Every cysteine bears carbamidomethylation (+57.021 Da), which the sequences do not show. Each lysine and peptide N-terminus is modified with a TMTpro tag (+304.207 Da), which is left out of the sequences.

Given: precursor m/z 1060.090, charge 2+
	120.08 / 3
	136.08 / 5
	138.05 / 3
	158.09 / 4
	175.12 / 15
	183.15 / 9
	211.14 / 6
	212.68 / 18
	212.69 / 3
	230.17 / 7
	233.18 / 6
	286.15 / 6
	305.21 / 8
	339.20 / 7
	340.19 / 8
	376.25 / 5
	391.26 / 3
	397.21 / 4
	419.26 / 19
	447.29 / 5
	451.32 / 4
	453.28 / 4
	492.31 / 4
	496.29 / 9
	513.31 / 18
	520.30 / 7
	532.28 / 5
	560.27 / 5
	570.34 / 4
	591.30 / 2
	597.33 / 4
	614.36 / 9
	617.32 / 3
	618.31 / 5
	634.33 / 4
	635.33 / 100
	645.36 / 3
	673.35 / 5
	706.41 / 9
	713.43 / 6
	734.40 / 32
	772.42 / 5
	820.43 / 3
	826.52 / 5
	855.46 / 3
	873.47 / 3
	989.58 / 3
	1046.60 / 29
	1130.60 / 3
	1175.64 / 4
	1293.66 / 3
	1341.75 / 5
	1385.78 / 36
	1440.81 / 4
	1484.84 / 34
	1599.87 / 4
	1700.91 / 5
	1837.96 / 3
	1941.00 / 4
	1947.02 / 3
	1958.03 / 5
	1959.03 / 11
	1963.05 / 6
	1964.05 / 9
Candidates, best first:
- NTDVPLEGYLVTPIQR 99%
Elemental formula: C89[13C]7H156N22[15N]2O29
Theoretical neutral mass: 2118.1646 Da
Share of listed intensity explained: 76%
Cleavages seen: 12 of 15
Protein match: Phosphatidylinositol-3,4,5-trisphosphate-dependent Rac exchange factor 2 (Prex2, A0ABK0L6V7)
Residues: 149-164
Protein's organism: Rattus norvegicus
Measured neutral mass: 2118.165 Da
Stretches of unproven order: P5-L6, P13-Q15
Interpreted peaks:
635.33 → b(3)
1385.78 → y(12)
1484.84 → y(13)
734.40 → b(4)
1046.60 → y(9)
419.26 → b(1)
513.31 → y(4)
175.12 → y(1)
183.15 → internal-PL-CO
496.29 → y(4)-NH3
706.41 → a(4)
614.36 → y(5)
305.21 → whole tag
340.19 → internal-PLE
520.30 → b(2)
339.20 → internal-PIQ
286.15 → y(2)-NH3
713.43 → y(6)
211.14 → internal-PL
673.35 → internal-PLEGYL
618.31 → b(3)-NH3
136.08 → Imm-Y
826.52 → y(7)
560.27 → internal-PLEGY
1700.91 → y(15)
1175.64 → y(10)
1599.87 → y(14)
158.09 → y(1)-NH3
597.33 → y(5)-NH3
492.31 → a(2)
397.21 → internal-PLEG
391.26 → a(1)
617.32 → b(3)-H2O
1130.60 → b(8)
989.58 → y(8)
1293.66 → b(9)

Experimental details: Sample origin: Rattus norvegicus. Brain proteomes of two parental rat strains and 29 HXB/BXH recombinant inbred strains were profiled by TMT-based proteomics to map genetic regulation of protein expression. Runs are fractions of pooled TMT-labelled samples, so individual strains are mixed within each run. Sample details: material: whole brain. Protein cleavage by trypsin. Spectra were acquired by HCD fragmentation; the instrument was Orbitrap Fusion.